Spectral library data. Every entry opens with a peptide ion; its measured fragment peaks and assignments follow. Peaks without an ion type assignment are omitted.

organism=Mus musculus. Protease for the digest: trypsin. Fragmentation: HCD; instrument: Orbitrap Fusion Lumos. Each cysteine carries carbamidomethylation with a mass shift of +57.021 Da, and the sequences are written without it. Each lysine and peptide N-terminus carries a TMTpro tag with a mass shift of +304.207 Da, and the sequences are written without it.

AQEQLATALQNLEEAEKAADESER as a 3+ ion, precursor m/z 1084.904
101.071 8 immonium Q
175.119 45 y(1)
258.109 14 internal QE
305.214 35 cleaved tag
348.257 17 a(1)
376.251 47 b(1)
386.167 9 internal QEQ
391.193 30 y(3)
476.315 6 a(2)
502.226 11 y(4)-H2O
504.311 45 b(2)
520.236 97 y(4)
618.237 8 y(5)-NH3
633.354 50 b(3)
635.263 21 y(5)
705.365 11 y(10)(2+)
706.300 23 y(6)
733.418 11 a(4)
761.412 100 b(4)
769.885 13 y(11)(2+)
777.337 38 y(7)
846.501 11 a(5)
874.496 54 b(5)
945.533 51 b(6)
947.969 6 y(14)(2+)
1028.574 18 b(7)-H2O
1046.581 29 b(7)
1068.542 8 y(16)(2+)
1078.889 6 precursor-H2O(3+)
1099.609 23 b(8)-H2O
1117.621 27 b(8)
1209.640 17 y(8)
1230.706 21 b(9)
1310.665 10 y(21)(2+)
1338.684 13 y(9)
1358.754 7 b(10)
1409.718 20 y(10)
1472.799 7 b(11)
1538.762 17 y(11)
1667.803 13 y(12)
1780.893 9 y(13)
1894.922 11 y(14)
Confidence: very high, 99%

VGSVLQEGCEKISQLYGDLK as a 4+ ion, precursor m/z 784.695
101.071 13 immonium Q
136.076 35 immonium Y
216.098 20 internal SQ
242.151 15 internal LQ
305.215 27 cleaved tag
315.130 13 internal QEG
404.283 12 b(1)
451.321 100 y(1)
530.326 13 b(3)-H2O
548.338 20 b(3)
562.354 19 internal EK
564.406 34 y(2)
629.395 17 b(4)-H2O
647.406 99 b(4)
679.431 14 y(3)
736.453 61 y(4)
760.490 74 b(5)
779.407 20 internal GCEK
888.548 23 b(6)
898.495 42 b(11)(2+)
899.515 47 y(5)
955.043 15 b(12)(2+)
1017.591 13 b(7)
1062.584 17 b(14)(2+)
Confidence: very high, 99%

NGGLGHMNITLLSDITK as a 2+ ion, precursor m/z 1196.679
419.258 44 b(1)
451.320 73 y(1)
533.300 44 b(3)
552.369 56 y(2)
618.391 46 a(4)
646.384 43 b(4)
665.452 71 y(3)
703.406 46 b(5)
812.470 48 a(6)
840.465 100 b(6)
867.508 58 y(5)
971.505 44 b(7)
1085.541 60 b(8)
1093.679 31 y(7)
Confidence: very high, 99%